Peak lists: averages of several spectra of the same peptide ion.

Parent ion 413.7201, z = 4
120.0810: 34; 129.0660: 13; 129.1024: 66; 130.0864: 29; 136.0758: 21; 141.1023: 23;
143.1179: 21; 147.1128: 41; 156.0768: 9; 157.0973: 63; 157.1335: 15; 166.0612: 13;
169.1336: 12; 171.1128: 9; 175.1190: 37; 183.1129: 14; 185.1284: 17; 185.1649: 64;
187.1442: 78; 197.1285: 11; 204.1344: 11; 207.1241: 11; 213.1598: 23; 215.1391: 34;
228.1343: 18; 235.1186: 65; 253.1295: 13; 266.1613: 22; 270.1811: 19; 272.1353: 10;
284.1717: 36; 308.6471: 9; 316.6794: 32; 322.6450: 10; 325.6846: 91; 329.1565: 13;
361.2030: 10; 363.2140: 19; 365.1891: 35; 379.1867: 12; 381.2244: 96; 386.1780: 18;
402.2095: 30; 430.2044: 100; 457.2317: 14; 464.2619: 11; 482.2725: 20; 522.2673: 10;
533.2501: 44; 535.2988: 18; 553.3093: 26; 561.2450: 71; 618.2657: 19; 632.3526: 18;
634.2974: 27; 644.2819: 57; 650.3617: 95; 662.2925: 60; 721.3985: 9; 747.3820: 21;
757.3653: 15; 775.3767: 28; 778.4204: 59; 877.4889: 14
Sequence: RDGTMTLVGAPATPHK, firm
Modified residues: none
Elemental formula: C70H118N22O22S
Theoretical neutral mass: 1650.8512 Da
Bonds covered: 14 of 15
Protein: Aldehyde reductase YahK (yahK, P75691)
Species: Escherichia coli
Annotated peaks: 129.0660 int(GA), 129.1024 y1-H2O, 130.0864 y1-NH3, 147.1128 y1, 156.0768 b3-H2O++, 157.0973 int(VG), 185.1649 int(LV-CO), 187.1442 int(TL-CO), 197.1285 int(TL-H2O), 207.1241 int(PH-CO), 213.1598 int(LV), 215.1391 int(TL), 228.1343 int(VGA), 235.1186 int(PH), 266.1613 y2-H2O, 270.1811 int(LVG), 272.1353 b2, 284.1717 y2, 316.6794 y6-H2O++, 322.6450 b6-H2O++, 325.6846 y6++, 329.1565 b3, 361.2030 y7++, 363.2140 y3-H2O, 379.1867 b7-H2O++, 381.2244 y3, 402.2095 a4, 430.2044 b4, 457.2317 b9-H2O++, 464.2619 y4-H2O, 482.2725 y4, 533.2501 a5, 535.2988 y5-H2O, 553.3093 y5, 561.2450 b5, 632.3526 y6-H2O, 634.2974 a6, 644.2819 b6-H2O, 650.3617 y6, 662.2925 b6, 721.3985 y7, 747.3820 a7, 757.3653 b7-H2O, 775.3767 b7, 778.4204 y8, 877.4889 y9

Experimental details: Sampled organism(s): Escherichia coli. Peptides were fragmented with HCD.